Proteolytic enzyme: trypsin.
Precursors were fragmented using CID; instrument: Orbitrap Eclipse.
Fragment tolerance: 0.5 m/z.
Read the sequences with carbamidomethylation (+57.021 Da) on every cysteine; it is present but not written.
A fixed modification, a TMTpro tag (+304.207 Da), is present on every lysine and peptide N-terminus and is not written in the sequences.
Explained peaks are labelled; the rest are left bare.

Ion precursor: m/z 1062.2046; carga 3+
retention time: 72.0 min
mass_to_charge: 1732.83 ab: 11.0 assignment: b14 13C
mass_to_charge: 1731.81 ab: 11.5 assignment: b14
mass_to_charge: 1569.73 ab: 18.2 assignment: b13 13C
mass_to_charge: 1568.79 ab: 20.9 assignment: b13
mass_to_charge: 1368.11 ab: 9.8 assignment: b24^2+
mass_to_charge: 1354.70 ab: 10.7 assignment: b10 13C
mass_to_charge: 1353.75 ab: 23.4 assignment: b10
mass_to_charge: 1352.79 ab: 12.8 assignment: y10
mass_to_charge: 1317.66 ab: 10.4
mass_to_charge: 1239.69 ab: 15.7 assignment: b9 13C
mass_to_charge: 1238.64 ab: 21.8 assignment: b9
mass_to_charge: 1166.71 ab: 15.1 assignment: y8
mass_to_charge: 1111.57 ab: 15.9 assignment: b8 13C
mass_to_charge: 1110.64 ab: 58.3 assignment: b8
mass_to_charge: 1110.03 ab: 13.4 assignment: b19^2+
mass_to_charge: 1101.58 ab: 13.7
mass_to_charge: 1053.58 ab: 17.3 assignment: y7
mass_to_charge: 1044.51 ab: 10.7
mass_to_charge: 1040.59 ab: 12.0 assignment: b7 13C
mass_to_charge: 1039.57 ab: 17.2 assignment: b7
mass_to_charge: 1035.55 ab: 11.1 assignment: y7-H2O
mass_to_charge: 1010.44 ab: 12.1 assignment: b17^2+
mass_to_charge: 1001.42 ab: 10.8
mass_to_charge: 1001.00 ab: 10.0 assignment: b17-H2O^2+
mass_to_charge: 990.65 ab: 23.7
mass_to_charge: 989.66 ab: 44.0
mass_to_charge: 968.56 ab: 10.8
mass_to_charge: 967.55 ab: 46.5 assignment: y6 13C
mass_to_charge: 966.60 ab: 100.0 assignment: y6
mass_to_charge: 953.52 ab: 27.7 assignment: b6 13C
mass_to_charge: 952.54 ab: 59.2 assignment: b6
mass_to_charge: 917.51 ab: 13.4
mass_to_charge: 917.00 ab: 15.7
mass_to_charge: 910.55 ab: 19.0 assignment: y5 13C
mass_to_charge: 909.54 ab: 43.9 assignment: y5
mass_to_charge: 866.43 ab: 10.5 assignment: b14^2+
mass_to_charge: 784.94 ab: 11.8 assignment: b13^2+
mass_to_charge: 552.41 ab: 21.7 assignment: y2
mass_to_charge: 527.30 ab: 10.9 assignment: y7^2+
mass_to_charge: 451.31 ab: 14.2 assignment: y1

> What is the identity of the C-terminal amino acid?
That is lysine (K).

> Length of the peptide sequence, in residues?
The peptide has 25 residues.

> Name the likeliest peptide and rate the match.
YGAQDISAQDSGAYTGEISGPM(ox)LTK [near certain]

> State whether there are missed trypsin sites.
Count: 0.

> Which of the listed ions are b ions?
b6, b7, b8, b9, b10, b13, b14, b17, b19 and b24.

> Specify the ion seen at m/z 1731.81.
Assignment for m/z 1731.81: b14, i.e. the first 14 residues (YGAQDISAQDSGAY), charge 1+.